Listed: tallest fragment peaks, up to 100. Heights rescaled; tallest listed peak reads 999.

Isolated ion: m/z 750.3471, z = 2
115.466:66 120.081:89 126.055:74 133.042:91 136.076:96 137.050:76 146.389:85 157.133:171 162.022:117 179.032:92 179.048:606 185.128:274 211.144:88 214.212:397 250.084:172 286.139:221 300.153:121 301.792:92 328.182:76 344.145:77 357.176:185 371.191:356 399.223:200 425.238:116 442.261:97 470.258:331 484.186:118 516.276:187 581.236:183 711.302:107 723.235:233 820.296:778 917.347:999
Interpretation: AIVDALPPPC[+57.0215]ESAC[+57.0215] (firm, 99%)
Modified residues: carbamidomethylation on C10 and carbamidomethylation on C14
Elemental formula: C63H102N16O22S2
Theoretical neutral mass: 1498.6796 Da
Share of listed intensity explained: 67%
Bond coverage: 8 of 13
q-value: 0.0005
Measured neutral mass: 1498.680 Da
Cleavage: one end was not made by the enzyme
Order not shown by the fragments: A1-I2, V3-D4, P9-S12
Fragment annotation:
| m/z | ion |
|---|---|
| 179.05 | y1 |
| 250.08 | y2 |
| 723.24 | y6 |
| 820.30 | y7 |
| 917.35 | y8 |
| 185.13 | b2 |
| 399.22 | b4 |
| 470.26 | b5 |
| 157.13 | a2 |
| 442.26 | a5 |
| 211.14 | internal LP |
| 286.14 | internal VDA |
| 300.15 | internal DAL |
| 484.19 | internal PPC[+57.0215]E |
| 581.24 | internal PPPC[+57.0215]E |
| 133.04 | immonium C(cam) |

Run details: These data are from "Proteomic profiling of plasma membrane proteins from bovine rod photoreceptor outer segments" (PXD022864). The study covers Bos taurus and Mus musculus. Sample conditions: material: retina serial section; section number: 4. Digestion enzyme: trypsin. Fragmentation by HCD; spectra measured on Q Exactive HF.